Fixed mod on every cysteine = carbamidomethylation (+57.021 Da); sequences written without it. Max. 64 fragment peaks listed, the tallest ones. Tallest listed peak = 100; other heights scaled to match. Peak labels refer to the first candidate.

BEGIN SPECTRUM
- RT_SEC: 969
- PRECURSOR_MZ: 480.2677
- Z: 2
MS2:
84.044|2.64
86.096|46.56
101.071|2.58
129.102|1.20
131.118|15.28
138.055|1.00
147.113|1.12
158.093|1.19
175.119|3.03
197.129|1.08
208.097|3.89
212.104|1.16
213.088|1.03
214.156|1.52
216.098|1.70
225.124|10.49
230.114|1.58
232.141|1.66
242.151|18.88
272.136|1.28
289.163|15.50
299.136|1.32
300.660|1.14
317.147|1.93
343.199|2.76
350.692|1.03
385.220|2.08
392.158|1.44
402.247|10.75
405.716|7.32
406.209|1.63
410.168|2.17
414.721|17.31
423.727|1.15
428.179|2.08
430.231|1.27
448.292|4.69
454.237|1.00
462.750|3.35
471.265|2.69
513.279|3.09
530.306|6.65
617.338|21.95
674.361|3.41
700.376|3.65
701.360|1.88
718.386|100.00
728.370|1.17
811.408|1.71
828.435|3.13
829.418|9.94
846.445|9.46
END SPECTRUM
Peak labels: 84.044 imm(Q-NH3), 86.096 imm(L/I), 101.071 imm(Q), 158.093 y1-NH3, 175.119 y1, 212.104 int(QT-H2O), 214.156 a2, 216.098 int(SQ), 225.124 b2-NH3, 230.114 int(QT), 232.141 y2, 242.151 b2, 272.136 y3-NH3, 289.163 y3, 299.136 int(QTS-H2O), 300.660 y6-NH3²⁺, 317.147 int(QTS), 343.199 b3, 350.692 y7-H2O²⁺, 385.220 y4-NH3, 402.247 y4, 414.721 y8-H2O²⁺, 423.727 y8²⁺, 430.231 b4, 471.265 precursor-H2O²⁺, 513.279 y5-NH3, 530.306 y5, 617.338 y6, 700.376 y7-H2O, 701.360 y7-NH3, 718.386 y7, 828.435 y8-H2O, 829.418 y8-NH3, 846.445 y8
What it could be:
* IQTSQIGGR, probability 0.99
Modified residues: none | Monoisotopic mass: 958.5196 Da | Precursor mass error: +1.3 ppm | Matched intensity: 85% | Cleavages seen: 8 of 8 | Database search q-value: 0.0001 | Neutral mass: 958.521 Da | Residues whose order the peaks leave open: none

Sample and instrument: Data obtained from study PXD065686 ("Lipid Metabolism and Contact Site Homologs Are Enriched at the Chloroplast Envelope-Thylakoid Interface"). The origin of the sample is Lathyrus oleraceus. Protease used: trypsin. Run on Orbitrap Eclipse.